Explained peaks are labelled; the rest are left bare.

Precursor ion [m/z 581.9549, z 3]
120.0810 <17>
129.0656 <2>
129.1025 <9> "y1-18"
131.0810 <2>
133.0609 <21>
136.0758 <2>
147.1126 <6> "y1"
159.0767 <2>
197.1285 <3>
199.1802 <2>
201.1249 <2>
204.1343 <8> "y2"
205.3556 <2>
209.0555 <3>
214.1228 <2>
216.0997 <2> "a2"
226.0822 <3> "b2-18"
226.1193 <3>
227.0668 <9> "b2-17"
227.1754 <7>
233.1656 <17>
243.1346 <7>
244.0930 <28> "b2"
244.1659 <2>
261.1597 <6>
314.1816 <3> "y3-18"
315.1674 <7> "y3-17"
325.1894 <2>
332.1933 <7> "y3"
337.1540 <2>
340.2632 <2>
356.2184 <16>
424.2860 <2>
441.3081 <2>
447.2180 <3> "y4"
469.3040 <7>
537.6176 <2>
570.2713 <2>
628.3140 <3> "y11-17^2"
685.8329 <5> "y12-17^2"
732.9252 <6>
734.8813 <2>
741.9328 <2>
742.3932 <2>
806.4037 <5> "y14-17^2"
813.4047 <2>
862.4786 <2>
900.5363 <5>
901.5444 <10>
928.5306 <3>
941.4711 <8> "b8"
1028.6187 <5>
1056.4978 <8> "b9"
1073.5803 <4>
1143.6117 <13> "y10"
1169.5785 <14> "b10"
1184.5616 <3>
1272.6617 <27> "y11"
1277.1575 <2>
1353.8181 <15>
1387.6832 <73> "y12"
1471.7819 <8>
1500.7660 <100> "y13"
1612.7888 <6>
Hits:
- DQLDEALRDLQDQGK [0.99]
Elemental formula: C71H118N22O29
Monoisotopic mass: 1742.8435 Da
Precursor mass error: -0.4 ppm
Backbone bonds with an ion: 11 of 14
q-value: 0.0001
Species: Trichoplusia ni
Order taken from the database: D1-Q2, A6-R8

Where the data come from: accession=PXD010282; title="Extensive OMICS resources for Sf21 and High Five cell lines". The study covers Spodoptera frugiperda and Trichoplusia ni. The sample: strain: High Five; material: cells; extract: tryptic peptides, high pH reversed-phase prefractionated; method: MaxQuant Andromeda peak list, HCD FTMS. For digestion, trypsin was used. The software merged each recognised isotope cluster into one peak at charge 1.